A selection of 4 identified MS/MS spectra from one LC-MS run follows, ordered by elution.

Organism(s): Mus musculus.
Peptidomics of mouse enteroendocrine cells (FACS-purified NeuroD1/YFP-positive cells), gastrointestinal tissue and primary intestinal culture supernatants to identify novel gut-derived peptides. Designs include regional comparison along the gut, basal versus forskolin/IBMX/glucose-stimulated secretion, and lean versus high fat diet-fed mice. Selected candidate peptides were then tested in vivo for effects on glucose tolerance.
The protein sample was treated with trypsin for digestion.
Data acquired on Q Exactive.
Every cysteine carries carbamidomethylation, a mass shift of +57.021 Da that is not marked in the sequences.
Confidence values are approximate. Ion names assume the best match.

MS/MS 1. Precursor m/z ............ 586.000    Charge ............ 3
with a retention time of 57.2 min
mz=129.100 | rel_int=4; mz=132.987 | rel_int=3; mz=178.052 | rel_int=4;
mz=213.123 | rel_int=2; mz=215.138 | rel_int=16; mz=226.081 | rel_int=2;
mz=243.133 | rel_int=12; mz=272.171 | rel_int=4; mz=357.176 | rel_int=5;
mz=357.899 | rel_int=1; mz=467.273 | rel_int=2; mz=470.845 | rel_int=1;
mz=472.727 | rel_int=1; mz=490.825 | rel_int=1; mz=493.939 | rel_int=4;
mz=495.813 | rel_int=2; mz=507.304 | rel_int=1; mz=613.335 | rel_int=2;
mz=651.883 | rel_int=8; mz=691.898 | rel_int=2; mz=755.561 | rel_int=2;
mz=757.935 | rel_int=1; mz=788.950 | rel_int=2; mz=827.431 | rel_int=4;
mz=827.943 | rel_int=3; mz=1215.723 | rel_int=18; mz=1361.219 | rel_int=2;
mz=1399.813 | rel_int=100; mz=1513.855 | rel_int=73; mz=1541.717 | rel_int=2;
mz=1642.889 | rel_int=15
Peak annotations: 213.123 = y2, 495.813 = y9++, 1215.723 = y11, 651.883 = y12++, 1399.813 = y13, 467.273 = y13+++, 1513.855 = y14, 1642.889 = y15, 243.133 = b2, 357.176 = b3, 691.898 = y13-NH3++, 215.138 = a2
Top hit: LENPSPQAPARRLLPP (90%)
Calculated monoisotopic mass: 1754.9792 Da
Protein: ProSAAS (Pcsk1n, Q9QXV0)
Location: 243-258
Neutral mass: 1754.978 Da

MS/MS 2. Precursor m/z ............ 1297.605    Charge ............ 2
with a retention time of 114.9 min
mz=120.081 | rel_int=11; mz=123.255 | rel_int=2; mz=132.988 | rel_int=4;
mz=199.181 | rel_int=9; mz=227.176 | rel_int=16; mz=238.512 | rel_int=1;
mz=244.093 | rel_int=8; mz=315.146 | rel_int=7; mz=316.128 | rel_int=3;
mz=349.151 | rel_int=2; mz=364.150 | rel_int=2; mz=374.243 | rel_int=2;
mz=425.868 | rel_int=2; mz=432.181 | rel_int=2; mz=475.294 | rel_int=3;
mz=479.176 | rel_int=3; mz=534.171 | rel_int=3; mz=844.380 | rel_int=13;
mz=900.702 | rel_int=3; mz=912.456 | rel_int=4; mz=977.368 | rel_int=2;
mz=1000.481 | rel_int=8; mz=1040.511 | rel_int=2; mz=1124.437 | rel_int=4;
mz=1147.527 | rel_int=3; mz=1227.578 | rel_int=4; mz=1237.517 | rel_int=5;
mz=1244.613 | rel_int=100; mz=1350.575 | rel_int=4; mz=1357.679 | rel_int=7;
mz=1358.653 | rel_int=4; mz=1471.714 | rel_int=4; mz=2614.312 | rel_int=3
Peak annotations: 844.380 = y7, 1000.481 = y8, 1244.613 = y10, 1357.679 = y11, 1471.714 = y12, 227.176 = b2, 374.243 = b3, 475.294 = b4, 1237.517 = b11, 315.146 = y2-H2O, 316.128 = y2-NH3, 1227.578 = y10-NH3, 199.181 = a2, 244.093 = internal EN, 364.150 = internal FTD, 479.176 = internal FTDD, 120.081 = F immonium
Top hit: LLFTDDSDSENLPFRPEGLDQW (90%)
Calculated monoisotopic mass: 2593.1973 Da
Protein: Peptide YY (Pyy, Q9EPS2)
Location: 77-98
Neutral mass: 2593.195 Da

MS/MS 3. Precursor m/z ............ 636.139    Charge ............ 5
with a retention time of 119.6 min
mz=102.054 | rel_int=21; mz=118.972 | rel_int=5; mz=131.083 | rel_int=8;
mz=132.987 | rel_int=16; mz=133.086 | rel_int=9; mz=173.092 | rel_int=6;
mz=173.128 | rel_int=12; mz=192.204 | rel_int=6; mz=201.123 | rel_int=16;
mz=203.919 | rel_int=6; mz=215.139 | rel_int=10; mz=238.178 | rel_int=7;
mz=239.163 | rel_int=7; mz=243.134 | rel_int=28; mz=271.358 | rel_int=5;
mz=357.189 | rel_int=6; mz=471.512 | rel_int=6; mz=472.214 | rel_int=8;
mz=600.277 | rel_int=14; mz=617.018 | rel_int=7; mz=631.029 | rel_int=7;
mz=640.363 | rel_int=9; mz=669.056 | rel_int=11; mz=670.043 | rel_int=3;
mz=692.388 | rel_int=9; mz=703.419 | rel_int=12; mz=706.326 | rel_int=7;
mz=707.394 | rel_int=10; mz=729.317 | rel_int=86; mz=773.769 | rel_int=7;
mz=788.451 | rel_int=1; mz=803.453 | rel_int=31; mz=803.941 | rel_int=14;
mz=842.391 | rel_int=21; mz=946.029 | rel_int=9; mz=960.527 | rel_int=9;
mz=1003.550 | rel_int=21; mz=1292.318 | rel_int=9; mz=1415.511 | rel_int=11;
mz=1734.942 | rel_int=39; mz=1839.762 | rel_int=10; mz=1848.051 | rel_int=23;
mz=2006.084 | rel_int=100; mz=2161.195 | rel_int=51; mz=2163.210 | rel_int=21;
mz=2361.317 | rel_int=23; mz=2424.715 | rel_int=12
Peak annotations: 703.419 = y12++, 803.453 = y14++, 1734.942 = y15, 1848.051 = y16, 640.363 = y17+++, 2006.084 = y18, 1003.550 = y18++, 357.189 = b3, 472.214 = b4, 600.277 = b5, 729.317 = b6, 842.391 = b7, 173.128 = internal SL-CO, 201.123 = internal SL, 215.139 = internal EL-CO, 243.134 = internal EL, 102.054 = E immonium
Top hit: RAEDQELESLSAIEAELEKVAHQLQALR (90%)
Calculated monoisotopic mass: 3175.6473 Da
Protein: Chromogranin-A (Chga, P26339)
Location: 434-461
Neutral mass: 3175.659 Da

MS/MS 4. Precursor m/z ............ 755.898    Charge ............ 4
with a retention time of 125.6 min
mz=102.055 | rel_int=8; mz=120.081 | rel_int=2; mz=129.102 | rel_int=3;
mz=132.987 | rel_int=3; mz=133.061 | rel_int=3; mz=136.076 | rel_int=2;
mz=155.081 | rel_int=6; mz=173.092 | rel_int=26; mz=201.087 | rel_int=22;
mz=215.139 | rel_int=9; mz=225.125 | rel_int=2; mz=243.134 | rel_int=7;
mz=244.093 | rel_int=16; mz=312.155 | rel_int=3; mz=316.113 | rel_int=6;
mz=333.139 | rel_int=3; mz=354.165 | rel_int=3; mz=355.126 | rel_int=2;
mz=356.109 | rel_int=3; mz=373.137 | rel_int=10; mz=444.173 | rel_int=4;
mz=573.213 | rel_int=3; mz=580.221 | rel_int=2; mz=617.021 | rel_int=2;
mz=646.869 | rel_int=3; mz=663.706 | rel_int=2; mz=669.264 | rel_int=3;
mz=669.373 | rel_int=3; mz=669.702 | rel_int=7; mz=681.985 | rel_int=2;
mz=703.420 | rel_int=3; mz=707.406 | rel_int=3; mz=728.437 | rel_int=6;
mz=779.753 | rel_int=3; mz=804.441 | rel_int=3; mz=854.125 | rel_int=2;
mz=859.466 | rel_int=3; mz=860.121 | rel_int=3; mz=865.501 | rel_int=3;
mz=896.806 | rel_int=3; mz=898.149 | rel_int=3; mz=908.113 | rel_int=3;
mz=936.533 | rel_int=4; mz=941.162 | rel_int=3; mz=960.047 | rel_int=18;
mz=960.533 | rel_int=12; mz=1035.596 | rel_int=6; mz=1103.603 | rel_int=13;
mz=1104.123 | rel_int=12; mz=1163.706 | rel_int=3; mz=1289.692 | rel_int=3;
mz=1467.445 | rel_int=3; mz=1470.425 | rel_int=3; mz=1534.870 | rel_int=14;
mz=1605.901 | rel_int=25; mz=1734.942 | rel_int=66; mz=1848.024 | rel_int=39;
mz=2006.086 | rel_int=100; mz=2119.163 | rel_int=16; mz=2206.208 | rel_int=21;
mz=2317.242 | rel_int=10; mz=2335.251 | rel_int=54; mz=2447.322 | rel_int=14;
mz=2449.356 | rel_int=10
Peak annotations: 728.437 = y6, 865.501 = y7, 936.533 = y8, 1035.596 = y9, 1163.706 = y10, 646.869 = y11++, 703.420 = y12++, 1534.870 = y13, 1605.901 = y14, 1734.942 = y15, 1848.024 = y16, 960.047 = y17++, 2006.086 = y18, 669.373 = y18+++, 2119.163 = y19, 2206.208 = y20, 1103.603 = y20++, 2335.251 = y21, 201.087 = b2, 316.113 = b3, 444.173 = b4, 573.213 = b5, 859.466 = y15-NH3++, 2317.242 = y21-H2O, 669.264 = b6-NH3, 173.092 = a2, 215.139 = internal EL-CO, 225.125 = internal EL-H2O, 243.134 = internal EL, 244.093 = internal DQ, 355.126 = internal EDQ-H2O, 373.137 = internal EDQ, 102.055 = E immonium, 669.702 = y18+++ 13C
Top hit: AEDQELESLSAIEAELEKVAHQLQALR (90%)
Calculated monoisotopic mass: 3019.5462 Da
Protein: Chromogranin-A (Chga, P26339)
Location: 435-461
Neutral mass: 3019.563 Da